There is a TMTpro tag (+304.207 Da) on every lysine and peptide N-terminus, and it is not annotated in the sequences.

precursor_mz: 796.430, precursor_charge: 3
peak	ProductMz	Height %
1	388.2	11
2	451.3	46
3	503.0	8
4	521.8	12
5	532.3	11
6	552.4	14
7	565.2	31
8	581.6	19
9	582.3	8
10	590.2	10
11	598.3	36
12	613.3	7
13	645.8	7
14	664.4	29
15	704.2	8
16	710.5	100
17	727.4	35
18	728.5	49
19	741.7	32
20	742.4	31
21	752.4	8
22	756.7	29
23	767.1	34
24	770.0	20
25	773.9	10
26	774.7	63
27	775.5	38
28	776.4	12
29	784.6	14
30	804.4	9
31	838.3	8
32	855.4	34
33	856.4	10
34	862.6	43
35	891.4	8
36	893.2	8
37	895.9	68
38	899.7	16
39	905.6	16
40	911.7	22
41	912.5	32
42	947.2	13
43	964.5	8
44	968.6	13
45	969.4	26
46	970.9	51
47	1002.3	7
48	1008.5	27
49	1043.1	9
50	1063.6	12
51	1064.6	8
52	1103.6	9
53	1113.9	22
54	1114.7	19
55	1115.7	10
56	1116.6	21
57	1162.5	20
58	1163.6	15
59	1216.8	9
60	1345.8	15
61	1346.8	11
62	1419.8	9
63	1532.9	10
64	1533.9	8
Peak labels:
- y1 +K, 451.3
- y2 +M(+15.99), 598.3
- y3 +E, 727.4
- y4 +Q, 855.4
- y5 +I, 968.6
- y7++ +QE, 613.3
- y10++ +DVV, 770.0
- b6, 964.5
- b7 +V, 1063.6
- b7++, 532.3
- b8 +V, 1162.5
- b8++, 581.6
- b9++ +Q, 645.8
- b10 +E, 1419.8
- b10++, 710.5
- b11 +I, 1532.9
- b11++, 767.1
- b13++ +QE, 895.9
- b14++ +M(+15.99), 969.4
- y4-NH3, 838.3
- y11-H2O++, 804.4
- y4 iso1, 856.4
- b7 iso1, 1064.6
- b8 iso1, 1163.6
- b11 iso1, 1533.9
Matches:
1. LWGTSDVVQEIQEM(+15.99)K [secure]
Mods: oxidation on M14
Molecular formula: C93[13C]14H173N21[15N]4O33S
Monoisotopic mass: 2386.2699 Da
Share of listed intensity explained: 42%
Protein match: Solute carrier family 2, facilitated glucose transporter member 3 (Slc2a3, P32037)
Residues: 229-243
Species: Mus musculus

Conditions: The sample originates from Mus musculus. Experimental condition: strain: E14 embryonic stem cells, DPY30-mAID; material: cells; extract: immunoprecipitate; mixed conditions: vehicle (DMSO) 0 h and auxin 8 h; anti-RNA polymerase II and IgG control pull-downs. Digestion was done with trypsin. Recorded with CID fragmentation (instrument: Orbitrap Fusion Lumos). Fragment masses are of low resolution, good to about 0.5 m/z.